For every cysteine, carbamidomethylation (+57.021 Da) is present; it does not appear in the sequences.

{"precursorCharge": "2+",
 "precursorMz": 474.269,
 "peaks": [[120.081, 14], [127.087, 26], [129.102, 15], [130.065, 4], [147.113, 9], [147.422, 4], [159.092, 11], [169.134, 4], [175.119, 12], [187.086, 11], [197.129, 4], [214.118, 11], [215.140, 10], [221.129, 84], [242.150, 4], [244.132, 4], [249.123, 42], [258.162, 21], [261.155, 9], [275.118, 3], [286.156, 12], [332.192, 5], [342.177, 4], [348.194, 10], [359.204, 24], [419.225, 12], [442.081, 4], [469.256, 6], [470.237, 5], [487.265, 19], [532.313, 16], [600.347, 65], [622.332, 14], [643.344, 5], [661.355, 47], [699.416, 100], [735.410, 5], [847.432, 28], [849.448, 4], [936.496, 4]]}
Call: TFVLQPSR
Confidence in the match: 99%
PTMs: none
Formula: C43H70N12O12
Calculated mass: 946.5236 Da
Explained intensity: 57%
Bond coverage: 5 of 7
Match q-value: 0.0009
Residues the ladder does not order: T1-F2, P6-S7
Peak assignments: y6 (699.416); a2 (221.129); y5 (600.347); b2 (249.123); y3 (359.204); y4 (487.265); imm. F (120.081); y1 (175.119); b3 (348.194); y4-H2O (469.256); y4-NH3 (470.237); int. LQ (242.150); y3-NH3 (342.177); y4++ (244.132)

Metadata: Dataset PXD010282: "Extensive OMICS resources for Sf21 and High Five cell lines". Organisms in this study: Spodoptera frugiperda and Trichoplusia ni. Conditions of this sample: strain: High Five; material: cells; extract: tryptic peptides, high pH reversed-phase prefractionated; method: MaxQuant Andromeda peak list, HCD FTMS. The protease used was trypsin. Note that fragments of known charge are reported as if singly charged.